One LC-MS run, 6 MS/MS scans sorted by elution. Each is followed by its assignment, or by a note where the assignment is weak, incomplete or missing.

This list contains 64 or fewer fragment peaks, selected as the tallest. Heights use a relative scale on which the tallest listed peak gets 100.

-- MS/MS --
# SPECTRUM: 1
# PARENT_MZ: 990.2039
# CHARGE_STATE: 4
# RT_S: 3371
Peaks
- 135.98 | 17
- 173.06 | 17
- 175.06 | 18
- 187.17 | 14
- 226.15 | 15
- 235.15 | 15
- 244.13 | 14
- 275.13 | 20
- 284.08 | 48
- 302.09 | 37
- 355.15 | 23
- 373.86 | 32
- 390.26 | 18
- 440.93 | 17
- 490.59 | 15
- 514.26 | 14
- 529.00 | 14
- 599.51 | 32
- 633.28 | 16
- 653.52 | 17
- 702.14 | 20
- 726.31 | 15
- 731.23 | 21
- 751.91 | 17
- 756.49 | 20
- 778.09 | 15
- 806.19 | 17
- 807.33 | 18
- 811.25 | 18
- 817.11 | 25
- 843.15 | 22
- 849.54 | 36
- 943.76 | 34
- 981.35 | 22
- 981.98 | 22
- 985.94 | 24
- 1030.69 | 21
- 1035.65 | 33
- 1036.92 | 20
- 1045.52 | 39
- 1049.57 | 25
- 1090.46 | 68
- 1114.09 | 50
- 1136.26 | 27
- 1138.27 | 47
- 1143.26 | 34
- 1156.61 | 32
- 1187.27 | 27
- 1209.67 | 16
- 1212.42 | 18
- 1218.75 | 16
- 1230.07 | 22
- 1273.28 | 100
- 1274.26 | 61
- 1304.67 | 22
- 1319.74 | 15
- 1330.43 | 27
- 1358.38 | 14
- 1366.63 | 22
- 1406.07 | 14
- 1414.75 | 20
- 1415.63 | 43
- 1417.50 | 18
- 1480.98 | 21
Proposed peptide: ATEAASSAYYNPADPHNVYMPMDRPPPYAPYEDKK selected as M+1 0.98
Modifications: none
Explained intensity: 39%
Cleavages seen: 13 of 34
Marked peaks:
* 275.13 = y2
* 390.26 = y3
* 1304.67 = y11
* 1049.57 = y17^2
* 817.11 = y20^3
* 1273.28 = y21^2
* 849.54 = y21^3
* 1330.43 = y22^2
* 1414.75 = y24^2
* 943.76 = y24^3
* 1090.46 = y27^3
* 1114.09 = y28^3
* 1143.26 = y29^3
* 173.06 = b2
* 302.09 = b3
* 284.08 = b3-18
* 355.15 = b4-18
* 1366.63 = y23^2 or b25-18^2
* 135.98 = immonium Y

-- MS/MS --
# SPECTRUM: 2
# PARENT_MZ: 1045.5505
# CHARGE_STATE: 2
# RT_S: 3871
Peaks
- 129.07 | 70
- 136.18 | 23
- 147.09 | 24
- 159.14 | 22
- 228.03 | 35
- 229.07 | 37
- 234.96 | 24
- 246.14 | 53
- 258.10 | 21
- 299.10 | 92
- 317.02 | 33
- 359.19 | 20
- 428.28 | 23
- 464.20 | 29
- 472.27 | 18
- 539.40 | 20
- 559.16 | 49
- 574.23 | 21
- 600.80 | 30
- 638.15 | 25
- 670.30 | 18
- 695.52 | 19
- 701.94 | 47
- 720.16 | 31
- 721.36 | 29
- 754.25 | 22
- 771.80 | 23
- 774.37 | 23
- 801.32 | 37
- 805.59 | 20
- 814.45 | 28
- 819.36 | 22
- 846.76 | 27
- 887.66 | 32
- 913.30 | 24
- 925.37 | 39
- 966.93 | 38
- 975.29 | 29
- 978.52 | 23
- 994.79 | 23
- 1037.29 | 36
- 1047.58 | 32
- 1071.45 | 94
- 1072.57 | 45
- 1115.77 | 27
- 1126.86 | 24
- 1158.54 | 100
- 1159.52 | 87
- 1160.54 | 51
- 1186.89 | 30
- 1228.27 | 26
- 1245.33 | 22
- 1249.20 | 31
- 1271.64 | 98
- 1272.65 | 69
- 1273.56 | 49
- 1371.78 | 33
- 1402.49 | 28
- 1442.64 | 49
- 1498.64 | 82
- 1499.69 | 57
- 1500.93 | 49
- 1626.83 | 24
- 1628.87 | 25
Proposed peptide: SASAFQGAVISPHYDSLLVK 0.99
Modifications: none
Explained intensity: 57%
Cleavages seen: 13 of 19
Marked peaks:
* 147.09 = y1
* 246.14 = y2
* 359.19 = y3
* 472.27 = y4
* 559.16 = y5
* 1071.45 = y9
* 1158.54 = y10
* 1271.64 = y11
* 1498.64 = y14
* 1626.83 = y15
* 887.66 = y16^2
* 966.93 = y18^2
* 317.02 = b4
* 464.20 = b5
* 720.16 = b8
* 129.07 = y1-18
* 229.07 = y2-17
* 299.10 = b4-18
* 574.23 = b6-18
* 801.32 = b9-18
* 228.03 = b3-18 or y2-18
* 819.36 = b9 or y7-18
* 1037.29 = p-17^2
* 136.18 = immonium Y
* 1072.57 = y9 M+1
* 1159.52 = y10 M+1
* 1272.65 = y11 M+1
* 1499.69 = y14 M+1

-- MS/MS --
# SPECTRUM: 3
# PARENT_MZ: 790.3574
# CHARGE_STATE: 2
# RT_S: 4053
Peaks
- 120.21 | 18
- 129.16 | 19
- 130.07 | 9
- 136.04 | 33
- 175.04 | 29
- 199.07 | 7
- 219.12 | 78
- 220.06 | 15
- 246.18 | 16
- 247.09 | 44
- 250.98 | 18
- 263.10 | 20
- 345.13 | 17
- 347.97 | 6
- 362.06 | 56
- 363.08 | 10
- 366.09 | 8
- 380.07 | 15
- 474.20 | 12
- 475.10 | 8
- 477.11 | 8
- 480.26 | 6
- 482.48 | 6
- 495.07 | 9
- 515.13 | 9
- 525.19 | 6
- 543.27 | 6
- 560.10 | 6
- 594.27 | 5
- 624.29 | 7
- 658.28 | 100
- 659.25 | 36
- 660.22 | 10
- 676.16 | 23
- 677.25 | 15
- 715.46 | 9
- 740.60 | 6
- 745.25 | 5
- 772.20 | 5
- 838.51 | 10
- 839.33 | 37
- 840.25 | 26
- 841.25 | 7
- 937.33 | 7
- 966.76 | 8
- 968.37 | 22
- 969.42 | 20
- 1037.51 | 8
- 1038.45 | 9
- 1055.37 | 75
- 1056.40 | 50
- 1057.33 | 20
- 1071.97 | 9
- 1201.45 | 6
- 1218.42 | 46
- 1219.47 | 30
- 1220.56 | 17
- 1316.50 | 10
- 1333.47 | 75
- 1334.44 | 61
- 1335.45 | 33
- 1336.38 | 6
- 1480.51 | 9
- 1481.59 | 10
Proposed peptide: VFDYSEYW[Oxidation]EVAR 0.75
Marked peaks:
* 175.04 = y1
* 246.18 = y2
* 345.13 = y3
* 474.20 = y4
* 676.16 = y5
* 839.33 = y6
* 968.37 = y7
* 1055.37 = y8
* 1218.42 = y9
* 1333.47 = y10
* 1480.51 = y11
* 740.60 = y11^2
* 247.09 = b2
* 362.06 = b3
* 525.19 = b4
* 1037.51 = y8-18
* 1038.45 = y8-17
* 1201.45 = y9-17
* 594.27 = b5-18
* 1316.50 = b10-18
* 219.12 = a2
* 658.28 = y5-18 or y10-18^2
* 136.04 = immonium Y
* 363.08 = b3 M+1
* 840.25 = y6 M+1
* 1056.40 = y8 M+1
* 1219.47 = y9 M+1
* 1481.59 = y11 M+1

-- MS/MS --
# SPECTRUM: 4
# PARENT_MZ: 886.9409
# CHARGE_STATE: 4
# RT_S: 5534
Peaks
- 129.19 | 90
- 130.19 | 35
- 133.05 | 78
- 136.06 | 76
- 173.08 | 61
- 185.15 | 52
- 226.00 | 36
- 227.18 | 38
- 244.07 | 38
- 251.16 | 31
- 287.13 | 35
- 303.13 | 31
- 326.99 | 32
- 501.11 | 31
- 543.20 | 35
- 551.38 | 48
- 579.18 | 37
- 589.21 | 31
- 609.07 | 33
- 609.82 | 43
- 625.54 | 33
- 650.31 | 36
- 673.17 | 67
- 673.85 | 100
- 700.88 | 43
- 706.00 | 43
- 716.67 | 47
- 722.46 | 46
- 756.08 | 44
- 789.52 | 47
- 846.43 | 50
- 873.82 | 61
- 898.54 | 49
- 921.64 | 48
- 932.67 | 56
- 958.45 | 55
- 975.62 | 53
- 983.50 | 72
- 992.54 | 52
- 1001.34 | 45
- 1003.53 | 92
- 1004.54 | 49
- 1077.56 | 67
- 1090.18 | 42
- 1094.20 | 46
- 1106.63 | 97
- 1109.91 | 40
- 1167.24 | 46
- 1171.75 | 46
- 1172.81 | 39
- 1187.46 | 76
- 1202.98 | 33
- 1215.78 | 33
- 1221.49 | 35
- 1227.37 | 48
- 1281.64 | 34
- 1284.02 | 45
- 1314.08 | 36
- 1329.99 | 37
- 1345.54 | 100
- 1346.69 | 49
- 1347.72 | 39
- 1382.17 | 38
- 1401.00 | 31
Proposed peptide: MSSQGISQIAVVMGSCTAGGAYVPAM[Oxidation]ADESIIVRK selected as M+1 0.90
Modifications: oxidation on M26
Explained intensity: 21%
Cleavages seen: 6 of 34
Marked peaks:
* 303.13 = y2
* 1345.54 = y12
* 983.50 = y19^2
* 1106.63 = y22^2
* 1221.49 = y24^2
* 1003.53 = b10
* 932.67 = y18^2 or b9
* 136.06 = immonium Y
* 1004.54 = b10 M+1
* 1346.69 = y12 M+1

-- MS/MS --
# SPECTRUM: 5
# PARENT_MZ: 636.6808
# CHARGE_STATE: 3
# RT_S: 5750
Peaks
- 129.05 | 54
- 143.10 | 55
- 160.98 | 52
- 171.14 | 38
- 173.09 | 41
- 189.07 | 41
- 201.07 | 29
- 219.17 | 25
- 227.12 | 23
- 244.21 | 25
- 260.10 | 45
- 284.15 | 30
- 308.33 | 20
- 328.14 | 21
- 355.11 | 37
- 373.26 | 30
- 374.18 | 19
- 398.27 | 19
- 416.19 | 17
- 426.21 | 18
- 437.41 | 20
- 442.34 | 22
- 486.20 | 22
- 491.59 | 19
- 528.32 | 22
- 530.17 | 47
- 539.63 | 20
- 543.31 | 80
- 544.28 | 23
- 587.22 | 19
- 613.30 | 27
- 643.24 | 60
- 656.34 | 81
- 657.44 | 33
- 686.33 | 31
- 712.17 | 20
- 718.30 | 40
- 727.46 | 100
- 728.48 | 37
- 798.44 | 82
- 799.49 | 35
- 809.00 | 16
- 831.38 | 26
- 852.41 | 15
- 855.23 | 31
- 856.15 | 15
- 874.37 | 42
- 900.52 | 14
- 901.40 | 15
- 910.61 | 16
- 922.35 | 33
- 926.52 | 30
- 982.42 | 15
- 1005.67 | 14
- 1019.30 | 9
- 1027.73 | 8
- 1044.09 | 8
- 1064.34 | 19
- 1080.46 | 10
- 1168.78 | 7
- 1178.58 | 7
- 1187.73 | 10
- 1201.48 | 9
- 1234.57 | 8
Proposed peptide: STPREFLC[Trioxidation]QAALGLILK 0.90
Modifications: trioxidation on C8
Explained intensity: 51%
Cleavages seen: 11 of 16
Source protein: Methylcrotonoyl-CoA carboxylase subunit alpha, mitochondrial (mccc1.S, Q6GMB7)
Marked peaks:
* 260.10 = y2
* 373.26 = y3
* 486.20 = y4
* 543.31 = y5
* 656.34 = y6
* 727.46 = y7
* 798.44 = y8
* 926.52 = y9
* 539.63 = y10^2
* 189.07 = b2
* 718.30 = b6
* 831.38 = b7
* 416.19 = b7^2
* 982.42 = b8
* 491.59 = b8^2
* 712.17 = b13^2
* 129.05 = y1-18
* 355.11 = y3-18
* 1234.57 = b11-18
* 160.98 = a2
* 544.28 = y5 M+1
* 657.44 = y6 M+1
* 728.48 = y7 M+1
* 799.49 = y8 M+1

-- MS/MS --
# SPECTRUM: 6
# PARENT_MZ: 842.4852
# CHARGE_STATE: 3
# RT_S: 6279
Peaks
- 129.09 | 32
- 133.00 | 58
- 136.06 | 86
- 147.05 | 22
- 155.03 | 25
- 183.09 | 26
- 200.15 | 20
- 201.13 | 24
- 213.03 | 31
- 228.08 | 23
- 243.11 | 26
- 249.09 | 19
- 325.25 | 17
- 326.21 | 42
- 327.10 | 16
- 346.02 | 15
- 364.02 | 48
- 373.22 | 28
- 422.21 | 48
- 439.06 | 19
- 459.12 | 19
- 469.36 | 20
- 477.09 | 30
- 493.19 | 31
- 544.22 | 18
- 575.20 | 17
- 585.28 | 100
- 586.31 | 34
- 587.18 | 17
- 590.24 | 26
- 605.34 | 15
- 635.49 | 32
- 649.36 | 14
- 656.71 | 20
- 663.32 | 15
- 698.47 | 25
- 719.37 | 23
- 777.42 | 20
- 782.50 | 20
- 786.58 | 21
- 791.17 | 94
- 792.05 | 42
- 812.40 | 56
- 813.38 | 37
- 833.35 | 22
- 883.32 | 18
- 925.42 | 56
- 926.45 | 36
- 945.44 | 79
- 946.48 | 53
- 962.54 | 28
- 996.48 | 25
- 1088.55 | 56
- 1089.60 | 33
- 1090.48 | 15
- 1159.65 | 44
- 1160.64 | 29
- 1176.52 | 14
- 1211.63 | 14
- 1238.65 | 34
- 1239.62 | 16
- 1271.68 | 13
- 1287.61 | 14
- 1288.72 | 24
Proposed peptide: EAYLIGKGLPPVQAYLNIPDIIK 0.99
Modifications: none
Explained intensity: 59%
Cleavages seen: 14 of 22
Source protein: Pyruvate carboxylase (LOC108715122, A0A1L8GCZ4)
Marked peaks:
* 147.05 = y1
* 373.22 = y3
* 585.28 = y5
* 698.47 = y6
* 812.40 = y7
* 925.42 = y8
* 1088.55 = y9
* 1159.65 = y10
* 1287.61 = y11
* 791.17 = y14^2
* 201.13 = b2
* 364.02 = b3
* 477.09 = b4
* 590.24 = b5
* 945.44 = b9
* 1238.65 = b12
* 719.37 = b14^2
* 129.09 = y1-18
* 243.11 = y2-17
* 346.02 = b3-18
* 459.12 = b4-18
* 136.06 = immonium Y
* 586.31 = y5 M+1
* 813.38 = y7 M+1
* 926.45 = y8 M+1
* 946.48 = b9 M+1
* 1089.60 = y9 M+1
* 1160.64 = y10 M+1
* 1239.62 = b12 M+1

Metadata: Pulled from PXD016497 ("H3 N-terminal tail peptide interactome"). This sample is of Xenopus laevis origin. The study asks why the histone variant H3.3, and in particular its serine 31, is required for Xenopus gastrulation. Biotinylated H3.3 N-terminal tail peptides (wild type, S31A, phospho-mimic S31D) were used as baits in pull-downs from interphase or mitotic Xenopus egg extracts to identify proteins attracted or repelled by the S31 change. Recorded for this sample: material: egg extract; extract: biotinylated H3.3 N-terminal tail peptide pull-down, streptavidin beads. Digest: trypsin. Note that the data were acquired on Orbitrap Fusion with HCD fragmentation. Fragments were measured at unit resolution, so match them within 0.5 m/z.